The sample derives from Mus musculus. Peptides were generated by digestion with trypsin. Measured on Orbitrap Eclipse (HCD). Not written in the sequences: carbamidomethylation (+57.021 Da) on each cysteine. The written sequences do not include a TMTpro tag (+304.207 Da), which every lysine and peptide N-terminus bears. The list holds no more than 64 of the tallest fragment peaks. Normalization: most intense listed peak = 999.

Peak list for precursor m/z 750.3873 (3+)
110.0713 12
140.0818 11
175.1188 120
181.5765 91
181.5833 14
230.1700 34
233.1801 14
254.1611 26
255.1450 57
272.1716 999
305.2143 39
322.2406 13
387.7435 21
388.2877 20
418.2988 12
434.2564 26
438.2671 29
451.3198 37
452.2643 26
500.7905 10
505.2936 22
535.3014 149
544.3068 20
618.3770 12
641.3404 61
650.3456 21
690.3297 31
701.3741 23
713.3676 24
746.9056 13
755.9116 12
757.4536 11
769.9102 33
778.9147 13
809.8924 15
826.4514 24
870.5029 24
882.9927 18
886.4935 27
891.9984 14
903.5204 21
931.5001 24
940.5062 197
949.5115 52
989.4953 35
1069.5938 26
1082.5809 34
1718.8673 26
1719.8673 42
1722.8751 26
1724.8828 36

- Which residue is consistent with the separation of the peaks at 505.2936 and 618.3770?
  Gap 113.0834: leucine or isoleucine (L/I), residue mass 113.0841.

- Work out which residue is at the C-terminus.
  R = arginine.

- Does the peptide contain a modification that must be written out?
  Yes, it bears phosphorylation on S7.

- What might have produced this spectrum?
  EAIREPS(+79.97)PDGSLILDPR
How sure: 0.99
Next best: n/a

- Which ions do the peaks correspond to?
  m/z 175.1188: y1
m/z 272.1716: y2
m/z 870.5029: y8
m/z 1082.5809: y10
m/z 434.2564: b1
m/z 505.2936: b2
m/z 618.3770: b3
m/z 387.7435: b4 2+
m/z 903.5204: b5
m/z 452.2643: b5 2+
m/z 500.7905: b6 2+
m/z 690.3297: b9 2+
m/z 989.4953: b15 2+
m/z 254.1611: y2-H2O
m/z 255.1450: y2-NH3
m/z 757.4536: b4-NH3
m/z 886.4935: b5-NH3
m/z 1069.5938: b7-H3PO4
m/z 535.3014: b7-H3PO4 2+
m/z 641.3404: b9-H3PO4 2+
m/z 713.3676: b11-H3PO4 2+
m/z 769.9102: b12-H3PO4 2+
m/z 809.8924: b12-H2O 2+
m/z 826.4514: b13-H3PO4 2+
m/z 882.9927: b14-H3PO4 2+
m/z 940.5062: b15-H3PO4 2+
m/z 305.2143: tag ion

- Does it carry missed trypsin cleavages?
  1 left uncut: after R4.

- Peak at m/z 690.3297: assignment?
  Identity of m/z 690.3297: b9 2+ - the first 9 residues (EAIREPSPD), charge 2+.